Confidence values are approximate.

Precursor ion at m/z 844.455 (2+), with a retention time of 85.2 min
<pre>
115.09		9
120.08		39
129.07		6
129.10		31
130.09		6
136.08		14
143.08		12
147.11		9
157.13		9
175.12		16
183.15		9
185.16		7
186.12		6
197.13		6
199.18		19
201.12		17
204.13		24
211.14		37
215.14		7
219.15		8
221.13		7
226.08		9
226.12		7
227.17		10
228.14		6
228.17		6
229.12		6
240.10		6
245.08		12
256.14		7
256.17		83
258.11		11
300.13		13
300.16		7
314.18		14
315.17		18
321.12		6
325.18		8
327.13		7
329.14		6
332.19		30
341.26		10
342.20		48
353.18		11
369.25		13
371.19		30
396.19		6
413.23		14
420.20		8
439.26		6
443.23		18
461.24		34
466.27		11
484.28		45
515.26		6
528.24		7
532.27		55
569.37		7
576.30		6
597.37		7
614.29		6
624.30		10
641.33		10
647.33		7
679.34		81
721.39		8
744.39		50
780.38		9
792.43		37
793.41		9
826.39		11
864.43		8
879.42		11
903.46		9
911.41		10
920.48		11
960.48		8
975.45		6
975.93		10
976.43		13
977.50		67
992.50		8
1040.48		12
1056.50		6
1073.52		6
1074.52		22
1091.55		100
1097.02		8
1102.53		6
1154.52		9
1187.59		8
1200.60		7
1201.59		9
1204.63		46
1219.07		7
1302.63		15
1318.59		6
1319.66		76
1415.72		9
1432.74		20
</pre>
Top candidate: AALLDINGQIFAEQGK
Certainty: 99%
Could also be: none close
Modified residues: none | Molecular formula: C75H122N20O24 | Calculated mass: 1686.8941 Da | Explained intensity: 67% | Cleavages seen: 14 of 15 | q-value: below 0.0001
Ions assigned:
mz,ion
147.11,y1+
204.13,y2+
332.19,y3+
461.24,y4+
532.27,y5+
679.34,y6+
792.43,y7+
920.48,y8+
977.50,y9+
1091.55,y10+
1204.63,y11+
1319.66,y12+
1432.74,y13+
143.08,b2+
256.17,b3+
369.25,b4+
484.28,b5+
129.10,y1-H2O+
130.09,y1-NH3+
186.12,y2-H2O+
314.18,y3-H2O+
315.17,y3-NH3+
443.23,y4-H2O+
903.46,y8-NH3+
960.48,y9-NH3+
1074.52,y10-NH3+
1302.63,y12-NH3+
1415.72,y13-NH3+
466.27,b5-H2O+
115.09,a2+
228.17,a3+
341.26,a4+
199.18,internal LL-CO
201.12,internal LD-CO
227.17,internal LL
228.14,internal IN
229.12,internal LD
240.10,internal EQ-H2O
258.11,internal EQ
300.13,internal NGQ
329.14,internal AEQ
342.20,internal LLD
120.08,imm(F)

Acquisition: The sample material stems from Lathyrus oleraceus. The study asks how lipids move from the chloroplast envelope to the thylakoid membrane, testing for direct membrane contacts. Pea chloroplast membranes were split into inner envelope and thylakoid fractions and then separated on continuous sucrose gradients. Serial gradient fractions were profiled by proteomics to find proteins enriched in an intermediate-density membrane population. Conditions of this sample: material: chloroplast membrane fraction; extract: sucrose gradient membrane fraction, in-gel tryptic digest. Enzyme: trypsin. The experiment used Orbitrap Eclipse as its mass spectrometer.